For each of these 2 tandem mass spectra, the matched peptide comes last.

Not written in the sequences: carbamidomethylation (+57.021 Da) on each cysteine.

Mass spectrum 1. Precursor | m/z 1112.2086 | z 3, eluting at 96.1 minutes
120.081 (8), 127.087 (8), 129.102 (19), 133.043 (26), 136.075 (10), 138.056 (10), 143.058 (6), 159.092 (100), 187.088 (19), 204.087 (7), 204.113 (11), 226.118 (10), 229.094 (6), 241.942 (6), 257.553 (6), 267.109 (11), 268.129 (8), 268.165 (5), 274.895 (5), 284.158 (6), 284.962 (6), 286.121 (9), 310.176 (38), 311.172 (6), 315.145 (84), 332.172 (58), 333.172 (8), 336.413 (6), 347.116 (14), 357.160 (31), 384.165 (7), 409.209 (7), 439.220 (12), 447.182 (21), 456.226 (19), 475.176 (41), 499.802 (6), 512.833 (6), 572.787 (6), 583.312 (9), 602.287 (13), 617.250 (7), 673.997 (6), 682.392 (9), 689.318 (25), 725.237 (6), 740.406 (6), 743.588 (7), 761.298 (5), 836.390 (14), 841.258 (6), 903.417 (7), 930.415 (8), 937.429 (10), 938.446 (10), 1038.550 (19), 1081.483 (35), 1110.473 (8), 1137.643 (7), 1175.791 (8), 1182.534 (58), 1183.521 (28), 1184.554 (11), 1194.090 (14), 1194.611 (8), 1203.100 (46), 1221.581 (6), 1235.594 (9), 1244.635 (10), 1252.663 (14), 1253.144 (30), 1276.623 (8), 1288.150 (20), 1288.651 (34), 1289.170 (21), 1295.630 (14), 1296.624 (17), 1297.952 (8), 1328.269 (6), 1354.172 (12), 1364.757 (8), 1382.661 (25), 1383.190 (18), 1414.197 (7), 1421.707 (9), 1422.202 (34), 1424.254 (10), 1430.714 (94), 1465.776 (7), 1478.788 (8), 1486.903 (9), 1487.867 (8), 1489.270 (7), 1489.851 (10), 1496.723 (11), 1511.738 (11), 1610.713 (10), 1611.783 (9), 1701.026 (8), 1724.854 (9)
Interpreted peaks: 310.176: y2, 439.220: y3, 602.287: y4, 689.318: y5, 836.390: y6, 937.429: y7, 1081.483: y9, 1182.534: y10, 1295.630: y11, 1382.661: y12, 1610.713: y14, 1203.100: y21++, 1288.150: y23++, 1430.714: y26++, 315.145: b3, 475.176: b4, 1611.783: b15, 1724.854: b16, 129.102: y1-H2O, 903.417: y16-NH3++, 1194.090: y21-H2O++, 1421.707: y26-H2O++, 1422.202: y26-NH3++, 1110.473: b11-H2O, 447.182: a4, 229.094: int(NN), 268.165: int(AVP), 286.121: int(PGM), 347.116: int(WC), 357.160: int(PGMA), 456.226: int(PGMAV), 682.392: int(PTRIDV), 120.081: Imm-F, 133.043: Imm-C(cam), 136.075: Imm-Y, 159.092: Imm-W, 1288.651: y23++ M+1, 1296.624: y11 M+1
Proposed peptide: AGWCPGMAVPTRIDVLNNSLTGSTFSYEYK (confidence 90%)

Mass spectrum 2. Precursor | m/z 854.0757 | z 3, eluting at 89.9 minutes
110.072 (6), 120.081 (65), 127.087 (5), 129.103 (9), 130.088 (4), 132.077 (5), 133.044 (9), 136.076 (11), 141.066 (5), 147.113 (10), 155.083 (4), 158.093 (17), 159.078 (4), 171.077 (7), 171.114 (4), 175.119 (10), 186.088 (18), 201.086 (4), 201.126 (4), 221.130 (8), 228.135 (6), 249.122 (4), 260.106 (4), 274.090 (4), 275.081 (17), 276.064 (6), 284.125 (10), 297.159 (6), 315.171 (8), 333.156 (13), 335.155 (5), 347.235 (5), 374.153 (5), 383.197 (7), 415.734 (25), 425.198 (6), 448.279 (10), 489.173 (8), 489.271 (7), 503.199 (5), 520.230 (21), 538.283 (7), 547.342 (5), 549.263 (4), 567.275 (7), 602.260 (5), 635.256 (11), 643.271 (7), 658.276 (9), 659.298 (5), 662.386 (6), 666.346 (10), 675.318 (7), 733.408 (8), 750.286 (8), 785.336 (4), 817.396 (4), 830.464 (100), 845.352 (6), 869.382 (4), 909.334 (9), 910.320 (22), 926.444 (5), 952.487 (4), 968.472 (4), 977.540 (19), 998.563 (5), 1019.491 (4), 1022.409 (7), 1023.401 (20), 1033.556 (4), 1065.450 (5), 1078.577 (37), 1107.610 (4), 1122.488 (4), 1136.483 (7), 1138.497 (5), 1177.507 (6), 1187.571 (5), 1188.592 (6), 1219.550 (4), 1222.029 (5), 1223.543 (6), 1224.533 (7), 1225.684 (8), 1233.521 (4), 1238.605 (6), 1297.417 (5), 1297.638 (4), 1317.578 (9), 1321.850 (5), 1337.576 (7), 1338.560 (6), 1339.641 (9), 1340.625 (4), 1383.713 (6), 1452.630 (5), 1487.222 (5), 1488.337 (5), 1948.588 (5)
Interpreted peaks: 147.113: y1, 347.235: y3, 448.279: y4, 547.342: y5, 733.408: y7, 830.464: y8, 415.734: y8++, 977.540: y9, 489.271: y9++, 1078.577: y10, 1383.713: y13, 186.088: b2, 333.156: b3, 675.318: b7, 1177.507: b12, 129.103: y1-H2O, 130.088: y1-NH3, 658.276: b7-NH3, 1317.578: b14-H2O, 158.093: a2, 141.066: int(SA-H2O), 159.078: int(SA), 171.114: int(GL), 201.086: int(AE), 201.126: int(LS), 221.130: int(TF-CO), 249.122: int(TF), 284.125: int(PAD), 120.081: Imm-F
Proposed peptide: NAFGDGLSQSAEGTFTFPADVTTVK (confidence 99%)

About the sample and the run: Proteolysis: trypsin. Tandem mass spectra were obtained on LTQ Orbitrap Velos.